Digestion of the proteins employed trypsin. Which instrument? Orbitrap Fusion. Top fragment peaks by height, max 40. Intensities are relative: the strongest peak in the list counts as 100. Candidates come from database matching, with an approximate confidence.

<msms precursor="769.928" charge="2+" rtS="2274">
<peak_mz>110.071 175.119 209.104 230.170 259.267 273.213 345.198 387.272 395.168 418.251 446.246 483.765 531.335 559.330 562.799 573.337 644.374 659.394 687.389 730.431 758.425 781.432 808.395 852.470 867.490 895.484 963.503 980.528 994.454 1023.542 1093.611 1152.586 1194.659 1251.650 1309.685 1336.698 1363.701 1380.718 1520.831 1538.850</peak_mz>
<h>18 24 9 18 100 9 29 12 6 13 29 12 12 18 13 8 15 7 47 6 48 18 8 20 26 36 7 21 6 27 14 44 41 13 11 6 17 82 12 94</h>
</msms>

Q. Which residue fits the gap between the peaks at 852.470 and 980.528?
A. Gap 128.058: glutamine (Q), residue mass 128.059.

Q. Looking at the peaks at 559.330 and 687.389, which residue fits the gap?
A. The residue matching the gap of 128.059 is glutamine (Q), residue mass 128.059.

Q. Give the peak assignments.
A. 175.119 -> y1 +R | 387.272 -> y3 +VL | 573.337 -> y5 +GE | 644.374 -> y6 +A | 781.432 -> y7 +H | 852.470 -> y8 +A | 980.528 -> y9 +Q | 1093.611 -> y10 +I | 1194.659 -> y11 +T | 345.198 -> b1 +[TMT6plex]-D | 446.246 -> b2 +T | 559.330 -> b3 +I | 687.389 -> b4 +Q | 758.425 -> b5 +A | 895.484 -> b6 +H | 483.765 -> b7^2 +A | 1023.542 -> b8 +G | 1152.586 -> b9 +E | 1251.650 -> b10 +V | 963.503 -> y9-NH3 | 418.251 -> a2 | 531.335 -> a3 | 659.394 -> a4 | 730.431 -> a5 | 867.490 -> a6 | 1538.850 -> precursor | 209.104 -> internal-AH | 395.168 -> internal-HAGE | 110.071 -> immonium H | 230.170 -> cleaved tag

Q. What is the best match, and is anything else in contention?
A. [TMT6plex]-DTIQAHAGEVLR
Chance of being right: 99%